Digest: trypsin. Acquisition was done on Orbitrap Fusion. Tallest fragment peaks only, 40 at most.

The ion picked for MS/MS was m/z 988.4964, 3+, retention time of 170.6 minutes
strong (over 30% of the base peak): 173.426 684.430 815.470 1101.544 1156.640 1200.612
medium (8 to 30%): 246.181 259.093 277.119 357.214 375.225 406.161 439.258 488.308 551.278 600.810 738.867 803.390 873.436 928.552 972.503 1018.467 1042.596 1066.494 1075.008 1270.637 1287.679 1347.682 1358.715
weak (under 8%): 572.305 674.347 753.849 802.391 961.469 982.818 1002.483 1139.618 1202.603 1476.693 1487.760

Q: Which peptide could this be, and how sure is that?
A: VAETTGKDAVEVFEEAMNNIMPVLEVK
Probability correct: 0.99

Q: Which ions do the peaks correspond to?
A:
- y2, 246.181
- y3, 375.225
- y4, 488.308
- y6, 684.430
- y7, 815.470
- y8, 928.552
- y9, 1042.596
- y10, 1156.640
- y11, 1287.679
- y12, 1358.715
- y13, 1487.760
- b8, 802.391
- b9, 873.436
- b10, 972.503
- b11, 1101.544
- b11 2+, 551.278
- b12, 1200.612
- b12 2+, 600.810
- b13, 1347.682
- b13 2+, 674.347
- b14 2+, 738.867
- b15 2+, 803.390
- b19 2+, 1018.467
- b20 2+, 1075.008
- y3-H2O, 357.214
- y10-NH3, 1139.618
- b20-NH3 2+, 1066.494
- prec-NH3 3+, 982.818
- internal EE, 259.093
- internal FE, 277.119
- internal FEE, 406.161
- internal PVLE, 439.258

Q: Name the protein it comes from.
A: Small ribosomal subunit protein uS7 (rpsG, C0D874, [Clostridium] asparagiforme), residues 60 to 86.

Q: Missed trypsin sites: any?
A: 1 left uncut: after K7.

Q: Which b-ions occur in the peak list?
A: b8, b9, b10, b11, b12, b13, b14, b15, b19 and b20.

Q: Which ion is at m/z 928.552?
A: m/z 928.552 corresponds to y8, i.e. the last 8 residues (IMPVLEVK), charge 1+.